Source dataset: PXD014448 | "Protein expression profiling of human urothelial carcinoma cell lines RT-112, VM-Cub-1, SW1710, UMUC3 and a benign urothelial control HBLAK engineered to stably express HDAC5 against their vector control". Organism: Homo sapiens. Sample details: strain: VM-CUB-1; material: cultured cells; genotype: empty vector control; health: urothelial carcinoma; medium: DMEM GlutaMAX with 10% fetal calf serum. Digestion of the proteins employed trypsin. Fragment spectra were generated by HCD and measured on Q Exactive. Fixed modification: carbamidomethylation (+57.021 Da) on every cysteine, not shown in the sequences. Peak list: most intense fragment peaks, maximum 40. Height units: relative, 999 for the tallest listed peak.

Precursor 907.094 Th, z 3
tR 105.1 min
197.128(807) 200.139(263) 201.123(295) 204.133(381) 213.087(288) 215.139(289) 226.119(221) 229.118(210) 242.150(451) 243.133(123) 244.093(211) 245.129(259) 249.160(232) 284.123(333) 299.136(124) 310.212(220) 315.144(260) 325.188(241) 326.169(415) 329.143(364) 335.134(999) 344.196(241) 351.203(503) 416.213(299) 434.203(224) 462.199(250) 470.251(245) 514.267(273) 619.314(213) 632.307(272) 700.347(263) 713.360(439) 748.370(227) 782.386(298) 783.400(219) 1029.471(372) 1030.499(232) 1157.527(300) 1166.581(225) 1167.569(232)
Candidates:
  NGYIPSNYVAPADSIQAEEWYFGK, 0.90
Mods: none; Molecular formula: C126H175N29O39; Monoisotopic mass: 2718.2602 Da; Species: Homo sapiens; Stretches of unproven order: N1-Y3, I4-S6, N7-I15, A17-E19, G23-K24
Fragment assignments: 204.133 y2, 284.123 PAD internal, 299.136 PSN internal, 335.134 b3, 351.203 y3, 462.199 PSNY internal, 514.267 y4, 632.307 b6, 700.347 y5, 1029.471 y8, 1157.527 y9